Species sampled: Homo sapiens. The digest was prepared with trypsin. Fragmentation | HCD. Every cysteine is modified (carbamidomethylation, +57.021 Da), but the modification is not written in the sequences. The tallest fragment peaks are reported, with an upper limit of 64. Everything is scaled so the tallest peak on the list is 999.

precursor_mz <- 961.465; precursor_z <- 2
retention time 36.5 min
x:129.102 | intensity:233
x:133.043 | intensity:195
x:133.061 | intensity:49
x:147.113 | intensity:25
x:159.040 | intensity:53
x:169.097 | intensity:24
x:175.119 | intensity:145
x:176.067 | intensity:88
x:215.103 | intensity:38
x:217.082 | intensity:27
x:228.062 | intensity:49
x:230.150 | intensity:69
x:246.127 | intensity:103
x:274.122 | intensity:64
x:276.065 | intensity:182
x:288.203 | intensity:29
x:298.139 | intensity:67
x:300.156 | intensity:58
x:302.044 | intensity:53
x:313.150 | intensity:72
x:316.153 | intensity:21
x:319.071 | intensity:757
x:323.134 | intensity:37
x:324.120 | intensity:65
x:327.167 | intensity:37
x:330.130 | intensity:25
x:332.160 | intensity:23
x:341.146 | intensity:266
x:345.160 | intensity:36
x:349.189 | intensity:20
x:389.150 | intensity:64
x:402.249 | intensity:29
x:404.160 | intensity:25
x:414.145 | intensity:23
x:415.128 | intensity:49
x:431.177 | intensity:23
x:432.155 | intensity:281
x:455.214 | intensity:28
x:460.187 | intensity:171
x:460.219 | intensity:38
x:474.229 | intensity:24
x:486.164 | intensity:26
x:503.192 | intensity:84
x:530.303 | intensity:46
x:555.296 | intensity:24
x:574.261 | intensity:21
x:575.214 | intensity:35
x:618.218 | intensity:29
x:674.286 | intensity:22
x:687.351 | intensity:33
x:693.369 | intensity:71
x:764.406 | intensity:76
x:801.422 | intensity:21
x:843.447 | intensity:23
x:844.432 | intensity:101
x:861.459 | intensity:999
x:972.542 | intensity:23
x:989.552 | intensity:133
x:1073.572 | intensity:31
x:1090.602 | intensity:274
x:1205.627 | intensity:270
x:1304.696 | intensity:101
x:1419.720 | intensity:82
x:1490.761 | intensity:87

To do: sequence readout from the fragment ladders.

At charge 2+, a precursor m/z of 961.465 gives a neutral mass of 1920.915 Da.

y ions, from the C-terminus, starting at water plus a proton (19.018):
y1 175.119: +156.101 = R
y2 288.203: +113.084 = L/I
y3 402.249: +114.046 = N
y4 530.303: +128.054 = Q
y5 693.369: +163.066 = Y
y6 764.406: +71.037 = A
y7 861.459: +97.053 = P
y8 989.552: +128.093 = K
y9 1090.602: +101.050 = T
y10 1205.627: +115.025 = D
y11 1304.696: +99.069 = V
y12 1419.720: +115.024 = D
y13 1490.761: +71.041 = A
Delta (MH+ - last y): 431.16 = an unassigned stretch

b fragments, read from the N-terminus, starting with one proton (1.007):
b1 159.040: +158.033 = D with the terminal +43.01
b2 319.071: +160.031 = C(+57.02)
b3 432.155: +113.084 = L/I
b4 503.192: +71.037 = A
b5 618.218: +115.026 = D

We match the spectrum to [Carbamyl]-DCLADVDTKPAYQNLR, calculated mass 1920.900 Da. Note that the steps do not separate L from I.

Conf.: 99%
Identified fragments: 133.043 -> immonium C(cam), 159.040 -> b1+, 169.097 -> int PA, 175.119 -> y1+, 215.103 -> int DV, 217.082 -> int DT, 230.150 -> int TK, 246.127 -> int CL-CO, 274.122 -> int CL, 288.203 -> y2+, 298.139 -> int VDT-H2O, 300.156 -> int LAD, 316.153 -> int VDT, 319.071 -> b2+, 330.130 -> int DVD, 332.160 -> int PAY, 345.160 -> int CLA, 402.249 -> y3+, 404.160 -> a3+, 414.145 -> b3-H2O+, 431.177 -> int DVDT, 432.155 -> b3+, 460.187 -> int CLAD, 460.219 -> int PAYQ, 503.192 -> b4+, 530.303 -> y4+, 574.261 -> int PAYQN, 618.218 -> b5+, 687.351 -> int PAYQNL, 693.369 -> y5+, 764.406 -> y6+, 844.432 -> y7-NH3+, 861.459 -> y7+, 989.552 -> y8+, 1073.572 -> y9-NH3+, 1090.602 -> y9+, 1205.627 -> y10+, 1304.696 -> y11+, 1419.720 -> y12+, 1490.761 -> y13+